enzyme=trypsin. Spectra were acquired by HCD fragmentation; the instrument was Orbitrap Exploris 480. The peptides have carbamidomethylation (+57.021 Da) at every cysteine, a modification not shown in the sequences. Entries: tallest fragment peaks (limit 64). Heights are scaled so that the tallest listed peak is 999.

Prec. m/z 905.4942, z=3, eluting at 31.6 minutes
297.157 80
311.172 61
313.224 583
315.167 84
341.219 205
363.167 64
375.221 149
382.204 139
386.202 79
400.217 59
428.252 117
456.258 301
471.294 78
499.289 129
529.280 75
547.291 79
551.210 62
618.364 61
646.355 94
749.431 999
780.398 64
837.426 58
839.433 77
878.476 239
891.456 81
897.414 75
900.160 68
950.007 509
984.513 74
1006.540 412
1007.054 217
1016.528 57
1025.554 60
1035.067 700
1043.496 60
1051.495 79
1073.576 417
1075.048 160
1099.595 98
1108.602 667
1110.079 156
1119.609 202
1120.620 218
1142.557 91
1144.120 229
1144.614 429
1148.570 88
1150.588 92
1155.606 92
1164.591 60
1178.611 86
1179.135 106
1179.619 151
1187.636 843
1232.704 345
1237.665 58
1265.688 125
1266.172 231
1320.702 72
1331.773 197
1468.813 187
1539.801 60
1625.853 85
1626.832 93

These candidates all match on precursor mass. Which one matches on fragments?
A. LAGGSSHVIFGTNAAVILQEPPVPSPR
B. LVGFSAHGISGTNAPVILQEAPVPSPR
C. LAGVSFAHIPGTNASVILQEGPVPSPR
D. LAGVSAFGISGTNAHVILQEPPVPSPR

Option D, LAGVSAFGISGTNAHVILQEPPVPSPR. In terms of matched b and y ions, the counts are 10 for A, 1 for B, 8 for C and 19 for D.

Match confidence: very strong
Fragment assignments: 313.224 (a4) | 315.167 (AGVS internal) | 341.219 (b4) | 363.167 (SAFG internal) | 375.221 (y7++) | 428.252 (b5) | 456.258 (y4) | 471.294 (a6) | 499.289 (b6) | 618.364 (a7) | 646.355 (b7) | 749.431 (y7) | 878.476 (y8) | 950.007 (y18++) | 1006.540 (y9) | 1035.067 (y20++) | 1099.595 (y21-H2O++) | 1108.602 (y21++) | 1119.609 (y10) | 1120.620 (y10 iso1) | 1144.120 (y22++) | 1144.614 (y22++ iso1) | 1178.611 (y23-H2O++) | 1179.135 (y23-NH3++) | 1187.636 (y23++) | 1232.704 (y11) | 1265.688 (y25++) | 1331.773 (y12) | 1468.813 (y13)